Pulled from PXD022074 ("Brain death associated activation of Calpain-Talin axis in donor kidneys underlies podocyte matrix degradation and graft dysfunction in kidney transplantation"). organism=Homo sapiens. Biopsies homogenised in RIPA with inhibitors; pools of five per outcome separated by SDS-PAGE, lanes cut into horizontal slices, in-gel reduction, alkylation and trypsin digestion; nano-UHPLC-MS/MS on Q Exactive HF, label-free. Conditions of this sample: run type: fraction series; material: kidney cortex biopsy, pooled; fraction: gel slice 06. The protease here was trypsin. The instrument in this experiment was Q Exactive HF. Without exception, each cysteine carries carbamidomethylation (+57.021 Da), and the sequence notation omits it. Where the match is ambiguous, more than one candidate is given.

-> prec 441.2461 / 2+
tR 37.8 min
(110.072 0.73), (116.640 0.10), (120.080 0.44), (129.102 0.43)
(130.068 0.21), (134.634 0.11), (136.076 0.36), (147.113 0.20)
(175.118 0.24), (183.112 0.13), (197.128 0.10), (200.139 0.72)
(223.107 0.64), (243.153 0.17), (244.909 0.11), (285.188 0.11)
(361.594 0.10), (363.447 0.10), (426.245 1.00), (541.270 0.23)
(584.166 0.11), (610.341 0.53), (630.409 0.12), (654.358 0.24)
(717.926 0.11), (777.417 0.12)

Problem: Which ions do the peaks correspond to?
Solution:
y1: 175.118
a2: 200.139
y4: 426.245
y5: 541.270
y6: 654.358

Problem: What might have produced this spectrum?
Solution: NLLDGPPR [very strong]

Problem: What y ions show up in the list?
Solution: y1, y4, y5 and y6.

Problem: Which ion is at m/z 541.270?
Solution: Ion: y5. m/z: 541.270. Corresponds to the last 5 residues (DGPPR), charge 1+.

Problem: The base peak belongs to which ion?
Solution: m/z 426.245 corresponds to y4, i.e. the last 4 residues (GPPR), charge 1+.

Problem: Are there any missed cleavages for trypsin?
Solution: None.